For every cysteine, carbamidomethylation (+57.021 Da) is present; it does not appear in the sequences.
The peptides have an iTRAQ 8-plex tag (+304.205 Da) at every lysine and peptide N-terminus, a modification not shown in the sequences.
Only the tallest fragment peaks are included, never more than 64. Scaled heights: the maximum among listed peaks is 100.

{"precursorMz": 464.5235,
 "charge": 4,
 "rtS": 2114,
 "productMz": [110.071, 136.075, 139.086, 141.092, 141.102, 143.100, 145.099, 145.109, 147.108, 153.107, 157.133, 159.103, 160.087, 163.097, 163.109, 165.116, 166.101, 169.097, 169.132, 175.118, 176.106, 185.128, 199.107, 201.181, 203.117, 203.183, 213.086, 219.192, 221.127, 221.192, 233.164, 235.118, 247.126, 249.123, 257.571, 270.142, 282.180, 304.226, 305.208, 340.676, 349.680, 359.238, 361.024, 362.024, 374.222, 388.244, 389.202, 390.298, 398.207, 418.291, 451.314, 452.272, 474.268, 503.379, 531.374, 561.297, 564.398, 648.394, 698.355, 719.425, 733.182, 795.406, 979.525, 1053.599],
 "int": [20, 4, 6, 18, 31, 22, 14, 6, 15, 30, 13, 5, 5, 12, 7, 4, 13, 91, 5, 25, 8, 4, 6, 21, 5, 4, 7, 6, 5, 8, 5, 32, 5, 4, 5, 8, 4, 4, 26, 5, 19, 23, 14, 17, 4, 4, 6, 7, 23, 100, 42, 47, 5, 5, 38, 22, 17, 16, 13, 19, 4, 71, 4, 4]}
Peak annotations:
imm H	110.071
y1	175.118
int(TPA)	270.142
int(PAI)	282.180
y6-18^2+	340.676
y6^2+	349.680
y3	359.238
y7-18^2+	389.202
a1	390.298
y7^2+	398.207
b1	418.291
y4	474.268
a2	503.379
b2	531.374
y5	561.297
y6	698.355
y7	795.406
y9	979.525
Sequences that fit:
* LLFTPAIPHSDALR, 0.99
Calculated mass: 1854.0670 Da
Matched intensity: 38%
Backbone bonds with an ion: 9 of 13
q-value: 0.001
From protein: Radical SAM core domain-containing protein (MAE_24200, B0JH90)
Location: 9-22
Taxon: Microcystis aeruginosa
Measured neutral mass: 1854.065 Da
Residues whose order the peaks leave open: F3-P5, A6-I7, A12-L13

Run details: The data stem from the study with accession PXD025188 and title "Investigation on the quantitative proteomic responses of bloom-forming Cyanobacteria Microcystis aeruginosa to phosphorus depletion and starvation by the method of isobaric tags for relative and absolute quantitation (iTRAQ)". Sample organism: Microcystis aeruginosa. Digestion enzyme: trypsin. The measurements used Q Exactive HF as the mass spectrometer and HCD for fragmentation.